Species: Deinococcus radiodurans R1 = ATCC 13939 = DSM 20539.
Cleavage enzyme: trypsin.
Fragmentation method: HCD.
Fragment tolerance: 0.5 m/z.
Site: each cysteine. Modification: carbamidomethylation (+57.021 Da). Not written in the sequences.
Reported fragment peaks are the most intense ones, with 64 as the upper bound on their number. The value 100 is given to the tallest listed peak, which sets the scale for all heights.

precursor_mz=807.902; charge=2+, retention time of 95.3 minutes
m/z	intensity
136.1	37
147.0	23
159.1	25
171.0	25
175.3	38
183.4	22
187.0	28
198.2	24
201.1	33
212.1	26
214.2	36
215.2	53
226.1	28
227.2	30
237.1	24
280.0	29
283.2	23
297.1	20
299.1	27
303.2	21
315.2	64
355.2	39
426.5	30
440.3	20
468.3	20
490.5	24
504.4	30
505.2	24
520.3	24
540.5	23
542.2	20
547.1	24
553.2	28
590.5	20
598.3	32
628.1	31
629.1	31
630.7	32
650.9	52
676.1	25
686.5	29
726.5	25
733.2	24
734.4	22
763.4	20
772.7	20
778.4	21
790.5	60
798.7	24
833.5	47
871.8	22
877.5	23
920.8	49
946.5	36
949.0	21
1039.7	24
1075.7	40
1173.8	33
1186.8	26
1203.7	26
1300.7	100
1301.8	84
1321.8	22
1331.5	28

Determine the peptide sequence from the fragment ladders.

For precursor m/z 807.902 and charge 2+: neutral mass 1613.789 Da.

y-ion series, C-terminus onward, starting at 19.018 (water plus a proton):
y1 175.3: +156.3 = R
y 504.4: +329.1 = unidentified residues
y 734.4: +230.0 = a gap (could be D + D, or E + T, or M + V, in either order)
y 833.5: +99.1 = V
y 946.5: +113.0 = L/I
y 1075.7: +129.2 = E
y 1203.7: +128.0 = K/Q
y 1300.7: +97.0 = P
What remains between the final y ion and the whole peptide (MH+)? 314.1 = a gap (could be K/Q + W, in either order)

Reading the b ions from the N-terminus, with a proton (1.007) as the start:
b 214.2: +213.2 = a gap (could be G + R, or N + V, in either order)
b 315.2: +101.0 = T

Putting the steps together: <gap 213.2>TP(K/Q)ELV<gap 230.0><gap 329.1>R. This is not a full sequence. Each L may be isoleucine.

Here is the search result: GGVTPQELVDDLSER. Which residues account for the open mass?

GGV weighs 213.111, for the gap of 213.2.
DD weighs 230.054, for the gap of 230.0.
LSE weighs 329.159, for the gap of 329.1.
Calculated mass 1613.790 Da; observed 1613.789 Da.

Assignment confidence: high
Peak annotations: 175.3 [y1]; 214.2 [b3]; 315.2 [b4]; 504.4 [y4]; 650.9 [y11^2+]; 734.4 [y6]; 833.5 [y7]; 946.5 [y8]; 1075.7 [y9]; 1203.7 [y10]; 1300.7 [y11]; 1301.8 [y11 M+1]